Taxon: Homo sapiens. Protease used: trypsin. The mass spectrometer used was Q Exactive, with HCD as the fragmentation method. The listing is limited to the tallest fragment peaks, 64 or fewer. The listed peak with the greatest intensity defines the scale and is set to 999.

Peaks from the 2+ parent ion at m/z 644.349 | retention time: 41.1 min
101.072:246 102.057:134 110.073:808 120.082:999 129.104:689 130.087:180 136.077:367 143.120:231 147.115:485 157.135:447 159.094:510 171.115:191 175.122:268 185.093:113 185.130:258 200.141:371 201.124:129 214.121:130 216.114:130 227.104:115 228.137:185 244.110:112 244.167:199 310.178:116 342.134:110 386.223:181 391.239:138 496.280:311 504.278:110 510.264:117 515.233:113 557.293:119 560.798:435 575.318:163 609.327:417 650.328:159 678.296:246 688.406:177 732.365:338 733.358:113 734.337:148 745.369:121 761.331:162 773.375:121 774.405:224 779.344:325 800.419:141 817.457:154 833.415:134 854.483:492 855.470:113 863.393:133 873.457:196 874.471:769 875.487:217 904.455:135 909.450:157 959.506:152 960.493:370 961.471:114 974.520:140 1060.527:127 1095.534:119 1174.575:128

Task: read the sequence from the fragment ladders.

A precursor at m/z 644.349 with charge 2+ means a neutral mass of 1286.683 Da.

y ladder from the C-terminus, baseline water + proton = 19.018:
y1 147.115: +128.097 = K
y(n) 575.318: +428.203 = residues left unassigned
y(n) 688.406: +113.088 = L/I
y(n) 817.457: +129.051 = E
y(n) 874.471: +57.014 = G
y(n) 1174.575: +300.104 = tentatively H + Y, or N + W, order unknown
Whole peptide (MH+) minus the last y ion: 113.12 = L/I

Reading the b ions from the N-terminus, with a proton (1.007) as the start:
b2 171.115: +170.108 = tentatively A + V, or G + L/I, order unknown
b3 228.137: +57.022 = G

Joining the ladders at b 171.115 and y 1174.575: 56.99 = G
Joining the ladders at b 228.137 and y 874.471: 186.09 = W

What the steps support is LGGWGEL(428.203 Da)K; they leave the rest open. L is written for L/I.

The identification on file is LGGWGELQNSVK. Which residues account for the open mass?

QNSV weighs 428.202, for the gap of 428.203.
The whole peptide comes to 1286.662 Da, against 1286.683 measured.

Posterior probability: 99%
Identified fragments: 874.471 is y8 | 129.104 is y1-H2O | 159.094 is imm. W | 147.115 is y1 | 200.141 is a3 | 101.072 is imm. Q | 143.120 is a2 | 171.115 is b2 | 228.137 is b3 | 130.087 is y1-NH3 | 688.406 is y6 | 575.318 is y5 | 817.457 is y7 | 800.419 is y7-NH3 | 102.057 is imm. E | 1174.575 is y11